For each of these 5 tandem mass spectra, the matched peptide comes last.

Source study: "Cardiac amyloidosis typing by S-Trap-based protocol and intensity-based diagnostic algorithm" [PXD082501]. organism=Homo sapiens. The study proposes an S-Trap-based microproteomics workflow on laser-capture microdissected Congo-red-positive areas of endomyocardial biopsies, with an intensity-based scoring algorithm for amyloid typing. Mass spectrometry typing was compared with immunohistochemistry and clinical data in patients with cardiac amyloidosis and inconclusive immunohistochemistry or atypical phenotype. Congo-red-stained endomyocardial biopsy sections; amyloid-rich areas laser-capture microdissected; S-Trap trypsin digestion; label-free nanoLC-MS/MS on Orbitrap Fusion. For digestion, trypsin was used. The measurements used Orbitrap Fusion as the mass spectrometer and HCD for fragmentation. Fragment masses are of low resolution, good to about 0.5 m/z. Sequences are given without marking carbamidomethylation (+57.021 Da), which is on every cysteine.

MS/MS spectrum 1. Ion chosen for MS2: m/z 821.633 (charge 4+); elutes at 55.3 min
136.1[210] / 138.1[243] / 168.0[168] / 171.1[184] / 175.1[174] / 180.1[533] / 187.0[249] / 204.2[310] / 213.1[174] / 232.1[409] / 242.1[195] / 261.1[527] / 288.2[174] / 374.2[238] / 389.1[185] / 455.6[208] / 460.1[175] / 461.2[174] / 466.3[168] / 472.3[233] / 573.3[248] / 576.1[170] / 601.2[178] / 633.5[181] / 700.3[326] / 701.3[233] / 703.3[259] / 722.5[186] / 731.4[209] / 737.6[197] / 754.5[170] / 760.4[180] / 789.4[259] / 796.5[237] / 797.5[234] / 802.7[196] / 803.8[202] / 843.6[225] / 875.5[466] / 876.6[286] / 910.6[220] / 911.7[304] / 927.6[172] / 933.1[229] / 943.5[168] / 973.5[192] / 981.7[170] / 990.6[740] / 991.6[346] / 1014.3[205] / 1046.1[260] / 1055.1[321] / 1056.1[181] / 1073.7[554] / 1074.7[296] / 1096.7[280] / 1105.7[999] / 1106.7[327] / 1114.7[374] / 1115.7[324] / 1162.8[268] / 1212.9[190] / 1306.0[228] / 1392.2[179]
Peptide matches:
* IM[+15.9949]LQATGETITEDDIEELM[+15.9949]KDGDKNNDGR 0.99
Mods: oxidation on M2 and oxidation on M19 | Share of listed intensity explained: 41% | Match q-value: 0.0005 | Measured neutral mass: 3282.503 Da
Fragment ions:
1105.7 y19(2+)
990.6 y17(2+) or y9
261.1 b2
875.5 y15(2+) or y8
232.1 y2
1055.1 y18(2+)
1096.7 y19-18(2+)
1046.1 y18-18(2+)
703.3 y6
573.3 b5
374.2 b3
933.1 y16(2+)
1306.0 y23(2+)
731.4 b7
737.6 y19(3+)
973.5 y9-17
1212.9 y21(2+)
633.5 y11(2+)
461.2 y4
288.2 y5(2+)
175.1 y1
754.5 y13(2+)
943.5 b9-18

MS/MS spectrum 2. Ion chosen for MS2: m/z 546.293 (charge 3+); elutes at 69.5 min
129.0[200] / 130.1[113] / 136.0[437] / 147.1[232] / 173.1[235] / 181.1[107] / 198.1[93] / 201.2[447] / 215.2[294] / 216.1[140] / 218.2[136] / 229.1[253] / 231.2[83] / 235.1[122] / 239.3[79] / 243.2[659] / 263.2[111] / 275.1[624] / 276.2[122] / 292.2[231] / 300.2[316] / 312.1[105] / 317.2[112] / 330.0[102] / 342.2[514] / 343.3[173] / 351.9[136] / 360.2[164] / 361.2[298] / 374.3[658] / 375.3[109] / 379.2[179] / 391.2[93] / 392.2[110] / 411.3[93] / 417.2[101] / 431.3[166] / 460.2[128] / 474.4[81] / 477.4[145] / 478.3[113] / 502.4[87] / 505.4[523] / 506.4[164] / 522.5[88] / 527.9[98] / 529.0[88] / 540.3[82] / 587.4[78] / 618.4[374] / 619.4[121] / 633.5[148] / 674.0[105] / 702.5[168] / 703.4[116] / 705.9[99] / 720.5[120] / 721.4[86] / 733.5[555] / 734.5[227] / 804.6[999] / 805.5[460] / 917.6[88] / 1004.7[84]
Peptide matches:
* LEVYQSIADLMVGAK 0.99
Mods: none | Share of listed intensity explained: 57% | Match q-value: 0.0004 | Measured neutral mass: 1635.857 Da
Fragment ions:
804.6 y8
243.2 b2
374.3 y4
275.1 y3
733.5 y7
505.4 y5 or b4
342.2 b3
805.5 y8 iso1
136.0 imm Y
618.4 y6
215.2 a2
147.1 y1
734.5 y7 iso1
702.5 b6-18
633.5 b5
477.4 a4
218.2 y2
619.4 y6 iso1
720.5 b6
375.3 y4 iso1
417.2 b7(2+)
917.6 y9
1004.7 y10

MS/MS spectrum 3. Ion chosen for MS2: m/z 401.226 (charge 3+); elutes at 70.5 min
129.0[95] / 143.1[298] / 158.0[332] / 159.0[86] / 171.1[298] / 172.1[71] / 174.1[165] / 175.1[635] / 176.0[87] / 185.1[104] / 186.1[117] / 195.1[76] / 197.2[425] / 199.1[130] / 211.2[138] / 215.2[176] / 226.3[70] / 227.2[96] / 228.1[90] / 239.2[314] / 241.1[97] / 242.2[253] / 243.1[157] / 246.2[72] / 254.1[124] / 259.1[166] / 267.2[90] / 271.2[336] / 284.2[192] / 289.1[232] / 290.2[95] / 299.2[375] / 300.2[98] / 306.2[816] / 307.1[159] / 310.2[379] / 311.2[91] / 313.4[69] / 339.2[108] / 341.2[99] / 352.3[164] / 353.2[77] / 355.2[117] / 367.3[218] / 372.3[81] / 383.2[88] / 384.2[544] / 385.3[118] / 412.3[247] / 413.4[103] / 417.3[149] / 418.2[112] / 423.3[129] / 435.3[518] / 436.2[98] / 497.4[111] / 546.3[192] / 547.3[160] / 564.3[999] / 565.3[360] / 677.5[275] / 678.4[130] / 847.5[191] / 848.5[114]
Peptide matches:
* AGLLGLLEEMR 0.99
Mods: none | Share of listed intensity explained: 43% | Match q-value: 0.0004 | Measured neutral mass: 1200.656 Da
Fragment ions:
564.3 y4
306.2 y2
175.1 y1
384.2 b8(2+)
435.3 y3
565.3 y4 iso1
677.5 y5
242.2 b3
412.3 b5
546.3 y4-18
847.5 y7
678.4 y5 iso1
355.2 b4
848.5 y7 iso1
339.2 y5(2+)
436.2 y3 iso1
129.0 b2

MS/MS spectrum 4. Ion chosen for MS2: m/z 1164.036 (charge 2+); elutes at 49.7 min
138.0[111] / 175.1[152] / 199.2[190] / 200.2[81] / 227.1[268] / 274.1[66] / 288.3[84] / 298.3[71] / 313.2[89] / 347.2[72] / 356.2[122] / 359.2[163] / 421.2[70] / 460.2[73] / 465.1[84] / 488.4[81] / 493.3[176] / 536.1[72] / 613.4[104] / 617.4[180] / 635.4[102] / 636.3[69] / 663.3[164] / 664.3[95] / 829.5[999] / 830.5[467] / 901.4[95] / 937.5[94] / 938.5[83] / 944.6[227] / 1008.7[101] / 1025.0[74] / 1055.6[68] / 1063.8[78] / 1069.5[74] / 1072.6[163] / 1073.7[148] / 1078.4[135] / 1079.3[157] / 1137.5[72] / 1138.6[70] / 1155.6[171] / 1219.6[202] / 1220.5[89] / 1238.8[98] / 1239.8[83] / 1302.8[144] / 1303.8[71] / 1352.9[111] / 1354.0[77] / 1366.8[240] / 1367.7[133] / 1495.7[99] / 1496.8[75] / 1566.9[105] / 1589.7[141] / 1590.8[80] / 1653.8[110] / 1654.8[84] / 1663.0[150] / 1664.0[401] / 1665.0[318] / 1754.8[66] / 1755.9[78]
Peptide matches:
* ILAQM[+15.9949]TGTEFM[+15.9949]QDPDEEALR 0.99
Mods: oxidation on M5 and oxidation on M11 | Share of listed intensity explained: 46% | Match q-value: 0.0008 | Measured neutral mass: 2326.057 Da
Fragment ions:
829.5 y7
830.5 y7 iso1
227.1 b2
1366.8 y11 or b12-17
944.6 y8 or b9-17
1219.6 y10
199.2 a2
617.4 y5
359.2 y3
1072.6 y9
175.1 y1
1653.8 y14
1495.7 y12
1220.5 y10 iso1
1654.8 y14 iso1
288.3 y2
488.4 y4
1755.9 y15 iso1
1496.8 y12 iso1
298.3 b3
1055.6 y9-17
1754.8 y15

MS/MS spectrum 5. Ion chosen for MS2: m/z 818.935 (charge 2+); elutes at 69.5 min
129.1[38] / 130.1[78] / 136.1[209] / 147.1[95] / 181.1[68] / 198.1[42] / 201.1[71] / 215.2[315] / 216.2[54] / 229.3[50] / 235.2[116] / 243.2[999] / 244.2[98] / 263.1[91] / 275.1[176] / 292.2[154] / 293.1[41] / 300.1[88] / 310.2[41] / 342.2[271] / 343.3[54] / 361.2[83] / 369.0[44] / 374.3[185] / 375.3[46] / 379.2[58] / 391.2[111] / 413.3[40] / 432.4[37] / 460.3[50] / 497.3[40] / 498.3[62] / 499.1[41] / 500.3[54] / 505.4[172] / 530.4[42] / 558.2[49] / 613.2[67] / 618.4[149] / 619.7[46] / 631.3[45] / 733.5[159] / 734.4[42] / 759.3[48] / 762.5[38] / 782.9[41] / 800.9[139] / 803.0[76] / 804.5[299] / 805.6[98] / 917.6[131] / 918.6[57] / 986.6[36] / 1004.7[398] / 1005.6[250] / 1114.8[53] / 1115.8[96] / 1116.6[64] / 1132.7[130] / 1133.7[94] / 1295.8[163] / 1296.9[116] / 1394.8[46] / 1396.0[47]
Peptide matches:
* LEVYQSIADLMVGAK 0.99
Mods: none | Share of listed intensity explained: 67% | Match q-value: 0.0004 | Measured neutral mass: 1635.855 Da
Fragment ions:
243.2 b2
1004.7 y10
215.2 a2
804.5 y8
342.2 b3
1005.6 y10 iso1
136.1 imm Y
374.3 y4
275.1 y3
505.4 y5 or b4
1295.8 y12
733.5 y7
618.4 y6
917.6 y9
1132.7 y11 or b10
1296.9 y12 iso1
805.6 y8 iso1
1115.8 b10-17 or y11-17
147.1 y1
130.1 y1-17
918.6 y9 iso1
1396.0 y13 iso1
375.3 y4 iso1
1394.8 y13
734.4 y7 iso1
129.1 y1-18
762.5 y14(2+)
986.6 y10-18